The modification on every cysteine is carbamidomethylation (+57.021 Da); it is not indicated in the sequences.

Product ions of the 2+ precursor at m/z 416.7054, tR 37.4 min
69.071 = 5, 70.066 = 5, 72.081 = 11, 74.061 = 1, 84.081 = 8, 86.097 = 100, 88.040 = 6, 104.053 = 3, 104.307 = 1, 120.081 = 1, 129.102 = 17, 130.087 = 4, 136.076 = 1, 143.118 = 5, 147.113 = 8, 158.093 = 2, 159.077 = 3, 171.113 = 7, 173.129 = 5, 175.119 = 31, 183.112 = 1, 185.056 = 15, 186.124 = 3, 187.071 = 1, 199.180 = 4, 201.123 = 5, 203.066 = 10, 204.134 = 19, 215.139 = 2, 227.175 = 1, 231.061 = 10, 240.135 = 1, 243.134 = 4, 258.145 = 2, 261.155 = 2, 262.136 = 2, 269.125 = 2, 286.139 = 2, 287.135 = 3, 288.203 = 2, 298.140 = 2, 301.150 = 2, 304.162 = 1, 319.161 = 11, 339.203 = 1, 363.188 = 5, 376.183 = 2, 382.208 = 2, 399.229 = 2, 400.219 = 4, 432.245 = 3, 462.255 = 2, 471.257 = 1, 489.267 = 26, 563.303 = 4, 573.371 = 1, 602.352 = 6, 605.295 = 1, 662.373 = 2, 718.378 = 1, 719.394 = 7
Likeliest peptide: DLDGDGKI
Assignment confidence: speculative, 20%
Next best: DDLGDGKI (speculative, 15%)
These differ by one swap of neighbours.
Precursor neutral mass: 831.396 Da
Assignments under the best match: {"immonium K-NH3": 84.08, "immonium L/I": 86.10, "a1": 88.04, "a2": 201.12, "int(LDG)": 286.14, "int(DGK)": 301.15, "y4": 432.25, "y5-H2O": 471.26, "y5": 489.27}

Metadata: organism=Segatella baroniae B14. Recorded for this sample: strain: B14; material: cells; medium: M2-B. The peptides come from proteins digested with trypsin. Instrument: Q Exactive HF (fragmentation by HCD).